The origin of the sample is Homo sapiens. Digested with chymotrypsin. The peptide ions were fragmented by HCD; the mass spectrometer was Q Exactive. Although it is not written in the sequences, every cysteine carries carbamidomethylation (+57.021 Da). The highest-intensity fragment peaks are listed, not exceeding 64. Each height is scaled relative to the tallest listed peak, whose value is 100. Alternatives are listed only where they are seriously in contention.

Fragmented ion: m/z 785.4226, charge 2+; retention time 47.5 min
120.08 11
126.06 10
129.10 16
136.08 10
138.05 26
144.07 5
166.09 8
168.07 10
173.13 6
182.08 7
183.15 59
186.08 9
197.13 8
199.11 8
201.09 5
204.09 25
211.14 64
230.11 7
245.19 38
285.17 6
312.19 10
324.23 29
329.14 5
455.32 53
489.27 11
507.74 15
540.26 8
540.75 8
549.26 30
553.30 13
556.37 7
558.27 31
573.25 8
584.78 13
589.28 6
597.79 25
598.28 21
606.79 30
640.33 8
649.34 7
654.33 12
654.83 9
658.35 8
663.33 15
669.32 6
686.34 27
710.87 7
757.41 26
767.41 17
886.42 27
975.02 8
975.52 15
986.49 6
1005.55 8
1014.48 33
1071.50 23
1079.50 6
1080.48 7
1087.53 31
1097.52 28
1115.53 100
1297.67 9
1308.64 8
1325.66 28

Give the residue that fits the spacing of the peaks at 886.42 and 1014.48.
A residue mass of 128.06, that of glutamine (Q), matches the observed gap of 128.06.

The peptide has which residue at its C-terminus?
The residue is leucine or isoleucine (L/I).

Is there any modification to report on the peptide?
The answer is no.

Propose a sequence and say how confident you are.
QRCGAIAEQTPILL
Reliability: 99%

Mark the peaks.
183.15 = int(PI-CO), 199.11 = int(TP), 201.09 = int(AE), 211.14 = int(PI), 230.11 = int(QT), 245.19 = y2, 285.17 = b2, 312.19 = int(TPI), 324.23 = int(PIL), 329.14 = int(AEQ), 455.32 = y4, 507.74 = b9++, 549.26 = b10-H2O++, 556.37 = y5, 558.27 = b10++, 573.25 = b5, 597.79 = b11-H2O++, 598.28 = b11-NH3++, 606.79 = b11++, 654.33 = b12-H2O++, 654.83 = b12-NH3++, 658.35 = a6, 663.33 = b12++, 669.32 = b6-NH3, 686.34 = b6, 710.87 = b13-H2O++, 886.42 = b8, 1014.48 = b9, 1087.53 = a10, 1097.52 = b10-H2O, 1115.53 = b10, 1297.67 = a12, 1308.64 = b12-NH3, 1325.66 = b12

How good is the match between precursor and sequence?
The theoretical value, m/z 785.4245, yields a relative error of -2.4 ppm.

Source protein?
Leucine-rich PPR motif-containing protein, mitochondrial (LRPPRC, P42704), residues 1275 to 1288.

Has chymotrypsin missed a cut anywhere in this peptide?
1 (after L13).

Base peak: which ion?
m/z 1115.53 is labelled b10, which refers to the first 10 residues (QRCGAIAEQT), charge 1+.